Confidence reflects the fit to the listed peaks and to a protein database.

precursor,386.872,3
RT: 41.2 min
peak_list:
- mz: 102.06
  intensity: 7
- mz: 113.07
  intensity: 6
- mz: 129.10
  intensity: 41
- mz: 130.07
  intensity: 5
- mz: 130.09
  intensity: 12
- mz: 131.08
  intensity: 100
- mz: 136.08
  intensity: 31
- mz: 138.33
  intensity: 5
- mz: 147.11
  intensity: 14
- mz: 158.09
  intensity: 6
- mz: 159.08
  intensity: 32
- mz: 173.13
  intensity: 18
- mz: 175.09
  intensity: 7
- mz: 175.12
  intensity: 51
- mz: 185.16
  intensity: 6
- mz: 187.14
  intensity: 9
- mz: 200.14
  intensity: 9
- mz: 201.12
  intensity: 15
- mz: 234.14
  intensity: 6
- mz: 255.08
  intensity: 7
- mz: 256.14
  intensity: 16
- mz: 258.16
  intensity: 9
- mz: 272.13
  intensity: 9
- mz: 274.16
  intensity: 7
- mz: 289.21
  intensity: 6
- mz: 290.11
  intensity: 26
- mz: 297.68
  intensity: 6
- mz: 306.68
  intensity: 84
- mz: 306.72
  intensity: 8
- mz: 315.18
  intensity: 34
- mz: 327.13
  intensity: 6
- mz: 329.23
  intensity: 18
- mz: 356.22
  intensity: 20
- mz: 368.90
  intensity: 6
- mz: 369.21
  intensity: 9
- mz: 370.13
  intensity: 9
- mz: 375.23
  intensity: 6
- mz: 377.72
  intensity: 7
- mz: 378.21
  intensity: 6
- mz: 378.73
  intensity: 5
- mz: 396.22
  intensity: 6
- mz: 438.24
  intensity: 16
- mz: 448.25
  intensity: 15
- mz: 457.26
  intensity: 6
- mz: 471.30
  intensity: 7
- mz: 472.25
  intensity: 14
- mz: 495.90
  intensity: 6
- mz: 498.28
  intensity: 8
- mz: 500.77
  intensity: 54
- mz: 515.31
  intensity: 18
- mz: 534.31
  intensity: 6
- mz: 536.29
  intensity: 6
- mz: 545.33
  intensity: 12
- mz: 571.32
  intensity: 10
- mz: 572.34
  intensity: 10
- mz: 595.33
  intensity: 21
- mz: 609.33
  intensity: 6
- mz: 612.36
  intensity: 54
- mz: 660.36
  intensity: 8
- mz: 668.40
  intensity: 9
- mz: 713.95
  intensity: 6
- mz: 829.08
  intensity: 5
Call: SASW[+15.9949]VPPSRR
Estimated confidence: 90%
Close rivals: n/a
Modified residues: oxidation on W4 | Monoisotopic mass: 1157.5942 Da | Explained intensity: 54% | Cleavages seen: 7 of 9 | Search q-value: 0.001 | Stretches of unproven order: P7-R9
Fragment annotation: a2 at 131.08, y5²⁺ at 306.68, y5 at 612.36, y8²⁺ at 500.77, y1 at 175.12, b2 at 159.08, internal-SW[+15.9949] at 290.11, y5-NH3 at 595.33, y6²⁺ at 356.22, y4 at 515.31, internal-PPSR at 438.24, y7-H2O²⁺ at 448.25, y4²⁺ at 258.16, y4-NH3 at 498.28, y1-NH3 at 158.09, y7²⁺ at 457.26, y5-H2O²⁺ at 297.68, y9²⁺ at 536.29

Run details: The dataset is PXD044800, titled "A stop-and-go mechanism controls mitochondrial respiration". Sample organism: Saccharomyces cerevisiae. The sample: material: mitochondria. Cleavage enzyme: trypsin. Instrument = Orbitrap Exploris 480.